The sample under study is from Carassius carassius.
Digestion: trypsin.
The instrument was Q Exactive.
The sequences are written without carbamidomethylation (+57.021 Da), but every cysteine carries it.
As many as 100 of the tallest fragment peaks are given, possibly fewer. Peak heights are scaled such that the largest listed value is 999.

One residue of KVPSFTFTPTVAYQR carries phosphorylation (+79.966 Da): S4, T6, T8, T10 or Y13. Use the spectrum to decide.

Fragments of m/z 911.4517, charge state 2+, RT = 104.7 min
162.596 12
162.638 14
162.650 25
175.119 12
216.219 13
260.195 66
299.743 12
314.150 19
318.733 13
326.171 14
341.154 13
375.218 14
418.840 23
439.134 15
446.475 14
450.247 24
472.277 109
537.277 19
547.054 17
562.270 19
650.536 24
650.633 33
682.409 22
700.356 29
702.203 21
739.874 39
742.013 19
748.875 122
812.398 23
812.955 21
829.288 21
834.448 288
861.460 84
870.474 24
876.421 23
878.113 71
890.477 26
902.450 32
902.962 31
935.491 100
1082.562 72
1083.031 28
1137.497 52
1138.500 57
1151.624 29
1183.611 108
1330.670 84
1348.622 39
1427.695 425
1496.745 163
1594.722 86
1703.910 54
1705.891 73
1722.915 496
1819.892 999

For y(10) at 1183.611 and y(11) at 1330.670, S4 gives a match and placement on T6 gives none. Agreement with y(8) at 935.491, y(10) at 1183.611 and y(11) at 1330.670 is found for S4 but not for T8. Putting the modification on S4 matches y(7) at 834.448, y(8) at 935.491 and y(10) at 1183.611; putting it on T10 does not. Site assignment: S4 (KVPS[Phospho]FTFTPTVAYQR).

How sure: 0.99
Ion assignments:
175.119,y(1)
537.277,y(4)
700.356,y(12)-H3PO4 2+
748.875,y(13)-H3PO4 2+
834.448,y(7)
890.477,b(8)-H3PO4
902.450,p-H2O 2+
935.491,y(8)
1082.562,y(9)
1183.611,y(10)
1330.670,y(11)
1496.745,y(13)-H3PO4
1594.722,y(13)